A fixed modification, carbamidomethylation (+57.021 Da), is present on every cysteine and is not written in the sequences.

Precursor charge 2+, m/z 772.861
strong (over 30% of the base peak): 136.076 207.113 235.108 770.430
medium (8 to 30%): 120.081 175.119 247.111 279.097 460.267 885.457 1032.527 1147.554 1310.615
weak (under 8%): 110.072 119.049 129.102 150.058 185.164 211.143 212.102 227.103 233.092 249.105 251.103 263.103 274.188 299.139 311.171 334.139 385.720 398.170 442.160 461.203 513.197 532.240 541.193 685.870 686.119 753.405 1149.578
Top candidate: AYYDFDPNVWVR (high, 99%)
Monoisotopic mass: 1543.7096 Da | Backbone bonds with an ion: 8 of 11 | From protein: Lipoprotein (MXAN_1063, Q1DDE9) | Location: 125-136 | Organism: Myxococcus xanthus | Neutral mass: 1543.707 Da
Assignments:
175.119 y1
274.188 y2
460.267 y3
770.430 y6
385.720 y6²⁺
885.457 y7
1032.527 y8
1147.554 y9
1310.615 y10
235.108 b2
398.170 b3
513.197 b4
753.405 y6-NH3
207.113 a2
212.102 internal PN
251.103 internal YD-CO
263.103 internal DF
279.097 internal YD
311.171 internal PNV
442.160 internal YYD
541.193 internal YDFD
120.081 imm. F
136.076 imm. Y

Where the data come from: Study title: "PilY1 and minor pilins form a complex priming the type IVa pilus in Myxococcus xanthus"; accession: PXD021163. This sample is of Myxococcus xanthus DK 1622 origin. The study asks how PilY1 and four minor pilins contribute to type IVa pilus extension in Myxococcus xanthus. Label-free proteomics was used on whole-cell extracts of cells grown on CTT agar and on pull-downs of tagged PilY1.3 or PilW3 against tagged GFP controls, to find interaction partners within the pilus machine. Sample conditions: strain: DK1622 derivative. enzyme=trypsin. Spectra from Q Exactive.